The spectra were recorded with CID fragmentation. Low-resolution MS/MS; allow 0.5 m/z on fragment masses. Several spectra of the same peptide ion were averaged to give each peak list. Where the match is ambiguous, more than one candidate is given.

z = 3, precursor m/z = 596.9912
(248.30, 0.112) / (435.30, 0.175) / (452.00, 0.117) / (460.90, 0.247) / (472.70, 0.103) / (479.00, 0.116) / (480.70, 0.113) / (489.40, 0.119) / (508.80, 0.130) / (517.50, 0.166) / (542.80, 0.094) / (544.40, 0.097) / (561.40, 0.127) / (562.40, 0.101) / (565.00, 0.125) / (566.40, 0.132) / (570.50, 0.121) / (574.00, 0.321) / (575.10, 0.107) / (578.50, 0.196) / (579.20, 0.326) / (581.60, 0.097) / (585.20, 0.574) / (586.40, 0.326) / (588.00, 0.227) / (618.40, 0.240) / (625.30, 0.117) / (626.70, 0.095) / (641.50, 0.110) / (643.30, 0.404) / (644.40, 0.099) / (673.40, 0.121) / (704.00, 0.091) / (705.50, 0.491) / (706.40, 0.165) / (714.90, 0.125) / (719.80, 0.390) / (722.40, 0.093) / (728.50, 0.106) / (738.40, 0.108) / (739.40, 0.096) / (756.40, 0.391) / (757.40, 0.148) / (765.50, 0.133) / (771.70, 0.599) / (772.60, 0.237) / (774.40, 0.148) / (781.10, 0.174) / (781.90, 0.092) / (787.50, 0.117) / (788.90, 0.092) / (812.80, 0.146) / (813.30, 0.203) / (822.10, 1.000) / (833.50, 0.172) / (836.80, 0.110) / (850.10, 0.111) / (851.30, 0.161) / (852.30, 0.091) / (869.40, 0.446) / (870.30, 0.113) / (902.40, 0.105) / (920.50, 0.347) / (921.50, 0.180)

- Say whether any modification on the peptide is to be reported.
  Negative.

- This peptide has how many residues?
  It has 16 residues.

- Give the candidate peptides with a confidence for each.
  VESLDVLISQSEQLTK - 0.99

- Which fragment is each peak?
  248.30,y2+
489.40,y4+
618.40,y5+
705.50,y6+
833.50,y7+
920.50,y8+
460.90,y8++
517.50,y9++
574.00,y10++
781.10,y14++
643.30,b6+
756.40,b7+
869.40,b8+
435.30,b8++
479.00,b9++
542.80,b10++
714.90,b13++
771.70,b14++
822.10,b15++
625.30,b6-H2O+
738.40,b7-H2O+
644.40,b6+ iso1
706.40,y6+ iso1
757.40,b7+ iso1
870.30,b8+ iso1
921.50,y8+ iso1

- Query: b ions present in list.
  b6, b7, b8, b9, b10, b13, b14 and b15.

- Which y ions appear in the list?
  y2, y4, y5, y6, y7, y8, y9, y10 and y14.

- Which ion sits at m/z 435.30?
  The peak at m/z 435.30 belongs to b8++, i.e. the first 8 residues (VESLDVLI), charge 2+.